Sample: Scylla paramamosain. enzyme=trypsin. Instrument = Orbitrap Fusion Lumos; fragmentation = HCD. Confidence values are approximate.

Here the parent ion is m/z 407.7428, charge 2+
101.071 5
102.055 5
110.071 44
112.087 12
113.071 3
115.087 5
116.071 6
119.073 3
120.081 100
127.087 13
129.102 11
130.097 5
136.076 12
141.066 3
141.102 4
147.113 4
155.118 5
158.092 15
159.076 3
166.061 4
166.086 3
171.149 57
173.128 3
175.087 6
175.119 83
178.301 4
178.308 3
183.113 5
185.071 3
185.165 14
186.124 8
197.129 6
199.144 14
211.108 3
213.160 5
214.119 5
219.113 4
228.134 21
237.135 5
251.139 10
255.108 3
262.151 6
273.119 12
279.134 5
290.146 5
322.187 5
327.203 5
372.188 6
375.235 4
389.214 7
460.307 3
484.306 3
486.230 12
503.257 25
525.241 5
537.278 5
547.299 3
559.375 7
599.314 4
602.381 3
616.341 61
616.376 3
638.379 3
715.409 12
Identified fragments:
- y1, 175.119
- y2, 290.146
- y3, 389.214
- y4, 503.257
- y5, 616.341
- y6, 715.409
- b2, 199.144
- y1-NH3, 158.092
- y2-NH3, 273.119
- y3-NH3, 372.188
- y4-NH3, 486.230
- y5-NH3, 599.314
- a2, 171.149
- internal VL-CO, 185.165
- internal NV-CO, 186.124
- internal VL, 213.160
- internal NV, 214.119
- internal LN, 228.134
- internal VLN, 327.203
- immonium R-NH3, 112.087
Rank 1: VVLNVDR
Reliability: 99%
Elemental formula: C35H63N11O11
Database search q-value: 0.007
Order not fixed by the main ion series: none